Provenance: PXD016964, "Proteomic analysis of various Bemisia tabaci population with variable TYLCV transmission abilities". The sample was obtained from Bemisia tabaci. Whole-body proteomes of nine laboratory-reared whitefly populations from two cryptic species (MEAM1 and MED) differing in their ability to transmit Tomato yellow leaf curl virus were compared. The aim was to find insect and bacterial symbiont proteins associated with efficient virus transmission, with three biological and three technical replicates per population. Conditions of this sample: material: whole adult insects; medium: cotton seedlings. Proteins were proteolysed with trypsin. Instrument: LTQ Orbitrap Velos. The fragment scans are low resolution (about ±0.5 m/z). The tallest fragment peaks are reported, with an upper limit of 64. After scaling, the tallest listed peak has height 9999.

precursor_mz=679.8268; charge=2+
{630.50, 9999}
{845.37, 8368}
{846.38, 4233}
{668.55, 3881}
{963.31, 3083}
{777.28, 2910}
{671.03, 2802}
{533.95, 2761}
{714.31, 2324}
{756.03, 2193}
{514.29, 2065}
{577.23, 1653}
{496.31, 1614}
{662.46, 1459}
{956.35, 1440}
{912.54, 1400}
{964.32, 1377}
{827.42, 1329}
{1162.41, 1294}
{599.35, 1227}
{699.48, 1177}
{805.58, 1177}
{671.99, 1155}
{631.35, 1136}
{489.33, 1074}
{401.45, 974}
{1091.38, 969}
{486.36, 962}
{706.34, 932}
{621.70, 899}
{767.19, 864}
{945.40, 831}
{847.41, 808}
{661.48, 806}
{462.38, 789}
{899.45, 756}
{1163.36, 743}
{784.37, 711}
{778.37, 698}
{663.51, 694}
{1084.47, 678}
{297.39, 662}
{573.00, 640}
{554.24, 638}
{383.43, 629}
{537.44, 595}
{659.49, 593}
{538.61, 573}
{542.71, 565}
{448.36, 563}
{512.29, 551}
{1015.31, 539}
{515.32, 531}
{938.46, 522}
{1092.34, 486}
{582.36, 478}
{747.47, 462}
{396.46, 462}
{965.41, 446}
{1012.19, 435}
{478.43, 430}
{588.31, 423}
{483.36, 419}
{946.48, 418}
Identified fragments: y5 at 577.23; y6 +E at 706.34; y7 +A at 777.28; y8 +W at 963.31; y9 +Q at 1091.38; y10 +A at 1162.41; y11^2 +P at 630.50; b5 at 582.36; y8-H2O at 945.40; a5 at 554.24; parent-H2O^2 at 671.03; y7 M+1 at 778.37; y9 M+1 at 1092.34; y10 M+1 at 1163.36
Suggested sequence: VPAQWAEEATEK
How sure: 0.90
Close rivals: none
Explained intensity: 31%
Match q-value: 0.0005
Neutral mass: 1357.639 Da